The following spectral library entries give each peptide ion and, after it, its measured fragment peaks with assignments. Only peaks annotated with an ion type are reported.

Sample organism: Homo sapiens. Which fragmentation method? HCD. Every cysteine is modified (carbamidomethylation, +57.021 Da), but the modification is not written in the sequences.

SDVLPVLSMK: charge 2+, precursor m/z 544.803
(129.102, 0.03) y1-H2O
(130.086, 0.01) y1-NH3
(147.112, 0.04) y1
(169.132, 0.03) int(PV-CO)
(175.071, 0.07) a2
(185.164, 0.06) int(VL-CO)
(197.127, 0.06) int(PV)
(201.122, 0.01) int(LS)
(203.065, 0.18) b2
(213.159, 0.02) int(VL)
(274.138, 0.07) a3
(278.152, 0.03) y2
(284.122, 0.02) b3-H2O
(302.133, 0.53) b3
(310.210, 0.06) int(VLP)
(337.697, 0.10) y6^2
(365.183, 0.12) y3
(387.221, 0.02) a4
(394.239, 0.01) y7^2
(397.243, 0.06) int(PVLS)
(415.216, 0.03) b4
(460.255, 0.01) y4-H2O
(478.266, 0.12) y4
(528.282, 0.03) int(PVLSM)
(577.334, 0.04) y5
(656.374, 0.03) y6-H2O
(674.387, 1.00) y6
(769.455, 0.01) y7-H2O
(787.469, 0.26) y7
(886.536, 0.10) y8
Confidence in the match: 99%